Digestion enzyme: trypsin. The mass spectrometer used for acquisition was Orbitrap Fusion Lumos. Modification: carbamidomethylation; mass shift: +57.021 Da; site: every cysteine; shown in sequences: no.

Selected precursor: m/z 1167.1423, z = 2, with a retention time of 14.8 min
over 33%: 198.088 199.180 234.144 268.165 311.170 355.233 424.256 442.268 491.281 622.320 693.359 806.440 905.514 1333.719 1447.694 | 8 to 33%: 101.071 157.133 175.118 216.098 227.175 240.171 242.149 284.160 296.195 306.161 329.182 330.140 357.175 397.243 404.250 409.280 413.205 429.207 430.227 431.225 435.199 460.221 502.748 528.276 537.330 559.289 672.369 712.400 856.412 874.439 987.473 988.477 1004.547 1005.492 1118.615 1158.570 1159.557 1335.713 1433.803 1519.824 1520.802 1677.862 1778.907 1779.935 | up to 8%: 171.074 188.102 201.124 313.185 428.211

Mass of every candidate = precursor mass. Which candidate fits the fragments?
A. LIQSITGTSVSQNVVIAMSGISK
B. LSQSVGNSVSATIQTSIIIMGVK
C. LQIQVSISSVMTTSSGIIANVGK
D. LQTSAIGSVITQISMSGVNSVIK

A, peptide LIQSITGTSVSQNVVIAMSGISK.

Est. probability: 99%
Assigned peaks: 234.14 y2 +SK; 404.25 y4 +GI; 491.28 y5 +S; 622.32 y6 +M; 693.36 y7 +A; 806.44 y8 +I; 905.51 y9 +V; 1118.62 y11 +NV; 1333.72 y13 +SQ; 1519.82 y15 +SV; 1677.86 y17 +GT; 1778.91 y18 +T; 227.18 b2 +LI; 355.23 b3 +Q; 442.27 b4 +S; 424.26 b4-H2O; 537.33 b5-H2O; 199.18 a2; 188.10 QS-CO internal; 198.09 QS-H2O internal; 201.12 SI internal; 216.10 QS internal; 242.15 IQ internal; 311.17 IQS-H2O internal; 313.19 NVV internal; 329.18 IQS internal; 330.14 SQN internal; 429.21 VSQN internal; 430.23 QSIT internal; 101.07 imm. Q